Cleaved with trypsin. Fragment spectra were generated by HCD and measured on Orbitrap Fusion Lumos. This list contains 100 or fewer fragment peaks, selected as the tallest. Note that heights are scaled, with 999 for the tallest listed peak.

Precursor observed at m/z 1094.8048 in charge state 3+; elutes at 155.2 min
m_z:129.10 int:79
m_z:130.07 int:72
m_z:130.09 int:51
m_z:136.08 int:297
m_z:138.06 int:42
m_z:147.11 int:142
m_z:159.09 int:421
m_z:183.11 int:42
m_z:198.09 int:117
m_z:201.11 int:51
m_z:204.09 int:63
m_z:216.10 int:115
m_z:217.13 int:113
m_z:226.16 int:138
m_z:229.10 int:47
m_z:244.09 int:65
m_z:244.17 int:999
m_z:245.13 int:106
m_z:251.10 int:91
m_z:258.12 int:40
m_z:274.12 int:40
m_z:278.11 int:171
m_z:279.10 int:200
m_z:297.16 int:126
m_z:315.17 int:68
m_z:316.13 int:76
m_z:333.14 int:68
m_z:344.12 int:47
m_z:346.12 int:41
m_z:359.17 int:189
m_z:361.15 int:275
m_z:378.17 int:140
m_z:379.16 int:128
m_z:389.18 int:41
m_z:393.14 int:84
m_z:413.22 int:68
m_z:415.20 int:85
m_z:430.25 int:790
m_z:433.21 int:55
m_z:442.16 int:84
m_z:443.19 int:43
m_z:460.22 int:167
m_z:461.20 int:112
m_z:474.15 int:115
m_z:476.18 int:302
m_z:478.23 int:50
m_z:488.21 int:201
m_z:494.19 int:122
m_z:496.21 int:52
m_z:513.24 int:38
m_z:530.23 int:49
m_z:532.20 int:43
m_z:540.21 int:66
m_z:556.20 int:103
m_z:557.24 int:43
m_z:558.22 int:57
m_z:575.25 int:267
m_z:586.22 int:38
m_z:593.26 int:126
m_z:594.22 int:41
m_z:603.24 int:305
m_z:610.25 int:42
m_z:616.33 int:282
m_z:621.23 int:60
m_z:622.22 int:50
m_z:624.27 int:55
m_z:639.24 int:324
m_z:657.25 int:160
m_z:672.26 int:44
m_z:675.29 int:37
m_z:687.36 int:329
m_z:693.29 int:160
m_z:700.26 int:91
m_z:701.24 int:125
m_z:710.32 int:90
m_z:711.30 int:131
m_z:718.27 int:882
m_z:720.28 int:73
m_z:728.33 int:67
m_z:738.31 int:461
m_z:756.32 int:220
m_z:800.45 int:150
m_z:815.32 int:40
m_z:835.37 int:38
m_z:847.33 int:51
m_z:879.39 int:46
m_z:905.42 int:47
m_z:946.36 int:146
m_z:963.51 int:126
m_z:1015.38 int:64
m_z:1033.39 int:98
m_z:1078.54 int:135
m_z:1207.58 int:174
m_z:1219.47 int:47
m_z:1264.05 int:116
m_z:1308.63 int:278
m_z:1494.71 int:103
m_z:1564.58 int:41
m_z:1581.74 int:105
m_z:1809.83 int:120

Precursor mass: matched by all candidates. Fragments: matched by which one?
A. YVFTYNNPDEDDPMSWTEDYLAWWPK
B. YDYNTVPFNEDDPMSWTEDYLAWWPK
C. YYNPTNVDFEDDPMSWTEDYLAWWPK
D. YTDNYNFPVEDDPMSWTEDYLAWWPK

B fits best. The b and y ions that match come to 14 for A, 20 for B, 14 for C and 16 for D.

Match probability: 99%
Peak assignments: y2 at 244.17, int PFNEDD at 718.27, y3 at 430.25, b6-H2O at 738.31, imm(W) at 159.09, y5 at 687.36, b5-H2O at 639.24, int PFNED at 603.24, imm(Y) at 136.08, y4 at 616.33, y10 at 1308.63, int YNT-H2O at 361.15, b6 at 756.32, int PFNE at 488.21, b2 at 279.10, int PFN at 359.17, y9 at 1207.58, int YN at 278.11, b5 at 657.25, y6 at 800.45, y1 at 147.11, y2-H2O at 226.16, y8 at 1078.54, int YNT at 379.16, y7 at 963.51, int NTV-H2O at 297.16, int DYNT at 494.19, y14 at 1809.83, int NT-H2O at 198.09, y20²⁺ at 1264.05, int NT at 216.10, int NEDD at 474.15, int PF-CO at 217.13, int PF at 245.13, y12 at 1581.74, b4 at 556.20, y11 at 1494.71, a2 at 251.10, b3 at 442.16, int DYN at 393.14, y1-H2O at 129.10, int PMS at 316.13, int NTV at 315.17, y3-NH3 at 413.22, a6 at 728.33, int NE at 244.09, int PM-CO at 201.11, y1-NH3 at 130.09, int YNTV at 478.23, y14²⁺ at 905.42, int PM at 229.10, int WTED at 532.20, int TED at 346.12, int AW at 258.12, int SW at 274.12